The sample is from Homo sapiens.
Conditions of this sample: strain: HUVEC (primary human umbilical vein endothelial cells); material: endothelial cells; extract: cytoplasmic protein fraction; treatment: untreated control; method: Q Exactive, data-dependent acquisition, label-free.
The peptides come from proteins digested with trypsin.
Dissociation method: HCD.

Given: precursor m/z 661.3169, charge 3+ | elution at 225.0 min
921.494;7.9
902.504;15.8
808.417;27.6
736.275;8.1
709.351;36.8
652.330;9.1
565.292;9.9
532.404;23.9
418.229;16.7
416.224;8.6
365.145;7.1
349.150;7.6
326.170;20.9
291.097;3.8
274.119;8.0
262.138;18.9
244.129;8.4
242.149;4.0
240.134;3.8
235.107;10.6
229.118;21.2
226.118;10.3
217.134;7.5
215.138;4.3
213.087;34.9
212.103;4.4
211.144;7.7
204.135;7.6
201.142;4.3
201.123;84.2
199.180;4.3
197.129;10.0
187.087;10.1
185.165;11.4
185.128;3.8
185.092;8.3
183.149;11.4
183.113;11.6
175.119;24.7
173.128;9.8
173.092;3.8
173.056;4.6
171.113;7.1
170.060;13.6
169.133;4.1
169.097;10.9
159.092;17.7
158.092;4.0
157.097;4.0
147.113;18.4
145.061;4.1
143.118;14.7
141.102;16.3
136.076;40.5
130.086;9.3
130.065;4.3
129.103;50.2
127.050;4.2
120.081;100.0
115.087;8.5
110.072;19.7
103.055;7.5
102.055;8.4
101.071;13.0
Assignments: 147.113 y1 +K | 262.138 y2 +D | 418.229 y4 +GV | 565.292 y5 +F | 652.330 y6 +S | 709.351 y7 +G | 808.417 y8 +V | 921.494 y9 +I | 229.118 b2 +DL | 736.275 b7 | 129.103 y1-H2O | 130.086 y1-NH3 | 244.129 y2-H2O | 201.123 a2 | 127.050 internal GS-H2O | 145.061 internal GS | 157.097 internal VG | 173.056 internal DG | 185.092 internal PD-CO | 213.087 internal PD | 235.107 internal SF | 326.170 internal PDL | 349.150 internal GSFG | 120.081 F immonium | 136.076 Y immonium
Match: DLDGN[+0.9840]GYPDLIVGSFGVDK
Confidence: 0.99
Other contenders: none
Modifications: deamidation on N5
Elemental formula: C88H132N20O32
Share of listed intensity explained: 60%
Protein's organism: Homo sapiens
Residues the ladder does not order: D1-L2, D3-Y7, P8-L10, G16-V17